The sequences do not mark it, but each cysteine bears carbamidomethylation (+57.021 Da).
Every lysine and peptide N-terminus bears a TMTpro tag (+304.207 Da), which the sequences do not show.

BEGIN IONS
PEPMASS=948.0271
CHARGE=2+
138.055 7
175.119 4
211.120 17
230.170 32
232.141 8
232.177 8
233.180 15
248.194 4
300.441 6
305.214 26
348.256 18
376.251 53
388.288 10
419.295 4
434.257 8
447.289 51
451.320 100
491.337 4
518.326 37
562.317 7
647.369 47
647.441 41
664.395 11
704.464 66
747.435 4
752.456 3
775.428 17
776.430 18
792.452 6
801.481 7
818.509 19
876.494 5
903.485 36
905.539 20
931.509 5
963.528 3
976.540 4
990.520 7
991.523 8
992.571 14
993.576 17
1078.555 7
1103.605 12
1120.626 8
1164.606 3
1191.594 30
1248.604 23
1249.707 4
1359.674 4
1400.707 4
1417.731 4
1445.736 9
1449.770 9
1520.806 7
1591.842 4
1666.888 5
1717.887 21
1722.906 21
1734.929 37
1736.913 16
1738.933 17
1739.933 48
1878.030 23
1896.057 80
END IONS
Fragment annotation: y1 +K 451.320; y3 +PV 647.441; y4 +G 704.464; y5 +N 818.509; y6 +S 905.539; y7 +S 992.571; y8 +Q 1120.626; b1 +A 376.251; b2 +A 447.289; b3 +A 518.326; b4 +E 647.369; b5 +Q 775.428; b6 +Q 903.485; b7 +S 990.520; b9 +SN 1191.594; y5-17 801.481; y8-17 1103.605; a1 348.256; a2 419.295; a5 747.435; intact tag 305.214; b7 M+1 991.523; y7 M+1 993.576
Top candidate: AAAEQQSSNGPVK
Conf.: 99%
Could also be: nothing close
PTMs: only the fixed ones; Formula: C68[13C]14H137N19[15N]4O27; Calculated mass: 1894.0405 Da; Precursor error: -0.5 ppm; Bond coverage: 11 of 12; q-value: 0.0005; Source protein: Beta-sarcoglycan (SGCB, Q16585); Organism: Homo sapiens; Residues whose order the peaks leave open: P11-V12

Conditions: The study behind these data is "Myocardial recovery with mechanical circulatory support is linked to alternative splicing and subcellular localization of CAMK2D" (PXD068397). The sample is from Homo sapiens. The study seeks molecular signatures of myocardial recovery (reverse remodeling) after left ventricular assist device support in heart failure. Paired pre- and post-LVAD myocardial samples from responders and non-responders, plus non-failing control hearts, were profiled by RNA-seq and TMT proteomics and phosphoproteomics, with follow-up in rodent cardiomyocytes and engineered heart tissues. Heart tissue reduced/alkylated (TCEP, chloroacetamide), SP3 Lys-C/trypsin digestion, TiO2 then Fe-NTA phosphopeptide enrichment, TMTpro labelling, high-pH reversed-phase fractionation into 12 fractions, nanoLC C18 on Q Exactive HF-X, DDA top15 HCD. Proteins were digested with trypsin. Measurements were performed with Q Exactive HF-X as the instrument. Peaks come from MaxQuant's processed lists, in which most multiply charged fragments are given as 1+.